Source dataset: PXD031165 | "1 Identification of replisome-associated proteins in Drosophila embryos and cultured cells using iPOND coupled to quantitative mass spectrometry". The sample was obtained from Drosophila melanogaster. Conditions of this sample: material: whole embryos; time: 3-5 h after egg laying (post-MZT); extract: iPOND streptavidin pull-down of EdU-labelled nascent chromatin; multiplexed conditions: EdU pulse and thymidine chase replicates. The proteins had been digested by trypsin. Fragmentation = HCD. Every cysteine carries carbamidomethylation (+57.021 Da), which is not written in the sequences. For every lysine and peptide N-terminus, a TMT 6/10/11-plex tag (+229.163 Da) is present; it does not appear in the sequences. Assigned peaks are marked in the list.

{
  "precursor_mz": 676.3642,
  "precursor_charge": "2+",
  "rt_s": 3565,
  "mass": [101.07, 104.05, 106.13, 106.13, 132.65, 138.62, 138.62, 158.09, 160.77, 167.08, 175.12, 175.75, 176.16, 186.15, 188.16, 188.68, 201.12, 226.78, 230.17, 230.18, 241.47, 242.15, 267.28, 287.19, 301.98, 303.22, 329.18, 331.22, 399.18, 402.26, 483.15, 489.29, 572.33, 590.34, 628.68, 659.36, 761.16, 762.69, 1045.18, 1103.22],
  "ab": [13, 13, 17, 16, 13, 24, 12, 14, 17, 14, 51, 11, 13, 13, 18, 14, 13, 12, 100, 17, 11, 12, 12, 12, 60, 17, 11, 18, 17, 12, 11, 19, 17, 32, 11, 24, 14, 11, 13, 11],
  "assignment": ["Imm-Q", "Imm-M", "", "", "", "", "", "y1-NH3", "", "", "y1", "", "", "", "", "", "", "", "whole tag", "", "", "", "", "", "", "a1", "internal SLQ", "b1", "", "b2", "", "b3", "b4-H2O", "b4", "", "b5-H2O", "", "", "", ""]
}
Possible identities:
#1 TASTSLQQMR: 98%
Molecular formula: C52[13C]4H99N16[15N]O19S
Precursor error: +0.7 ppm
Explained intensity: 45%
Backbone bonds with an ion: 5 of 9
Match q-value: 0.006
Observed mass: 1350.714 Da